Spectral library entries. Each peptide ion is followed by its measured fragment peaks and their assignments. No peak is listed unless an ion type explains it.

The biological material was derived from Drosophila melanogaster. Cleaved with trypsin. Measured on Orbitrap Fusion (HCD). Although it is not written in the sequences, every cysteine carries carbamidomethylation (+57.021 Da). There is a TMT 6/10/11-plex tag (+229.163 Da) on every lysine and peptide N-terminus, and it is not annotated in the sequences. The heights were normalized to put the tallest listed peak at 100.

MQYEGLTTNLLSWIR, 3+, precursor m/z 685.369
136.075	44	immonium Y
159.091	26	immonium W
171.112	13	int GL
175.119	22	y1
230.170	33	tag ion
271.176	17	y2-NH3
274.117	13	int SW
489.269	46	b2
561.314	37	y4
652.336	30	b3
674.399	32	y5
781.374	54	b4
787.479	22	y6
838.397	100	b5
883.519	17	y7-H2O
951.487	23	b6
1052.529	17	b7
Match confidence: 99%

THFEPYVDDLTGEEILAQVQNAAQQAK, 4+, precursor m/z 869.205
110.071	29	immonium H
120.081	53	immonium F
136.076	94	immonium Y
200.103	15	int AQ
230.169	68	tag ion
316.114	13	int GEE
376.275	100	y1
417.161	13	int TGEE
421.224	18	b5²⁺
447.312	54	y2
502.755	28	b6²⁺
575.371	28	y3
590.247	16	int PYVDD
615.346	20	b3
667.317	77	b9²⁺
703.429	28	y4
744.387	57	b4
774.469	20	y5
867.414	24	b13²⁺
922.932	17	b14-H2O²⁺
931.939	40	b14²⁺
959.553	13	y7
1004.505	13	b6
1087.606	12	y8
1103.563	14	b7
Match confidence: 99%

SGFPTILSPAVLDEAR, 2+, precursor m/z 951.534
112.087	5	immonium R-NH3
120.081	13	immonium F
141.102	5	int PA-CO
158.092	10	y1-NH3
169.097	10	int PA
175.119	38	y1
181.097	5	int PT-H2O
199.107	6	int PT
229.129	5	y2-NH3
230.170	59	tag ion
246.156	47	y2
256.129	8	int SPA
268.165	12	int PAV
289.207	11	a1
294.181	6	int PTI-H2O
312.191	7	int PTI
317.202	23	b1
346.228	9	a2
357.188	5	y3-H2O
374.223	55	b2
375.198	62	y3
473.199	5	y4-NH3
490.225	9	y4
493.297	90	a3
496.275	8	int PAVLD
512.307	4	int PTILS
521.292	78	b3
603.310	6	y5
691.396	10	a5
701.382	9	b5-H2O
719.392	34	b5
804.482	19	a6
814.467	5	b6-H2O
832.476	35	b6
853.440	6	y8-NH3
870.467	28	y8
942.524	7	precursor-H2O²⁺
945.560	28	b7
957.499	27	y9
1014.581	8	b8-H2O
1032.592	26	b8
1070.583	31	y10
1183.667	14	y11
1200.679	6	b10
1284.714	15	y12
1363.757	5	y13-H2O
1381.767	100	y13
1528.835	9	y14
1585.859	18	y15
Match confidence: 99%

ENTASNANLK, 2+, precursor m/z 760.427
230.170	100	tag ion
331.217	15	a1
359.212	35	b1
376.275	40	y1
445.260	8	a2
473.255	15	b2
489.360	11	y2
546.308	8	a3
574.302	17	b3
603.402	8	y3
645.339	11	b4
674.440	9	y4
732.372	8	b5
788.476	4	y5
846.413	12	b6
875.514	6	y6
889.457	11	a7
917.450	7	b7
946.545	5	y7
1031.493	9	b8
1161.638	4	y9
Match confidence: 99%

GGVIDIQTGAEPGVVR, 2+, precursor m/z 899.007
112.087	3	immonium R-NH3
155.081	10	int PG
158.092	5	y1-NH3
175.119	38	y1
212.103	3	int QT-H2O
230.113	3	int QT
230.170	28	tag ion
254.149	17	int PGV
257.160	7	y2-NH3
259.196	4	a1
274.187	4	y2
287.191	10	b1
316.218	5	a2
344.213	22	b2
353.218	9	int PGVV
415.286	34	a3
443.281	42	b3
510.303	28	y5-NH3
527.330	91	y5
528.370	6	a4
556.365	20	b4
656.372	4	y6
671.392	100	b5
727.408	3	y7
756.481	4	a6
784.428	11	y8
784.477	19	b6
884.540	5	a7
885.478	15	y9
890.000	5	precursor-H2O²⁺
912.534	20	b7
996.506	3	y10-NH3
1013.529	16	y10
1070.603	8	b9
1113.646	6	a10
1126.620	70	y11
1141.640	17	b10
1241.647	25	y12
1242.681	6	a11
1270.682	26	b11
1354.731	22	y13
1453.800	4	y14
1510.823	7	y15
Match confidence: 99%